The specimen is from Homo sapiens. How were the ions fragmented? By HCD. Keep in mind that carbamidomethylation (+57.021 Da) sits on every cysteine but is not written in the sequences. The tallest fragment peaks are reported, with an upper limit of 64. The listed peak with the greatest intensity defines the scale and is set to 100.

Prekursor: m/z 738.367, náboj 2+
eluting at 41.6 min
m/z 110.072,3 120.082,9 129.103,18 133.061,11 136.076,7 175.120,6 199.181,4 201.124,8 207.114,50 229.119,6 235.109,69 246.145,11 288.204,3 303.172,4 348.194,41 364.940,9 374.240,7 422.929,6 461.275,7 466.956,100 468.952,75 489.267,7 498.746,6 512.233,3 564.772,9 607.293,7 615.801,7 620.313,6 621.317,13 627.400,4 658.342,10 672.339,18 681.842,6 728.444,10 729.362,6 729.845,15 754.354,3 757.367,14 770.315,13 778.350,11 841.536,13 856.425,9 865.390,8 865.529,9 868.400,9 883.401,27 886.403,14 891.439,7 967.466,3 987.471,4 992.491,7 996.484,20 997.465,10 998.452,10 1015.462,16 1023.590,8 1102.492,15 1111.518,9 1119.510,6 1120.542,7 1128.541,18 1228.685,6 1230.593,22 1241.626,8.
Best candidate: SFILEEHMDKIN, probability 0.99
Modified residues: none | Calculated mass: 1474.7126 Da | Protein match: 3-hydroxyisobutyryl-CoA hydrolase, mitochondrial (HIBCH, Q6NVY1) | Location: 258-269 | Species: Homo sapiens | Order taken from the database: S1-F2
Marked peaks: y1 = 133.061, y2 = 246.145, y3 = 374.240, y4 = 489.267, y5 = 620.313, y6 = 757.367, y7 = 886.403, y8 = 1015.462, y9 = 1128.541, y9^2 = 564.772, y10 = 1241.626, y10^2 = 621.317, b2 = 235.109, b3 = 348.194, b4 = 461.275, b7 = 856.425, b8 = 987.471, b9 = 1102.492, b10 = 1230.593, b10^2 = 615.801, b11^2 = 672.339, y2-NH3 = 229.119, y7-H2O = 868.400, y9-NH3 = 1111.518, b10-NH3^2 = 607.293, a2 = 207.114, prec-H2O^2 = 729.362, prec-NH3^2 = 729.845, internal HMDK = 512.233, imm H = 110.072, imm F = 120.082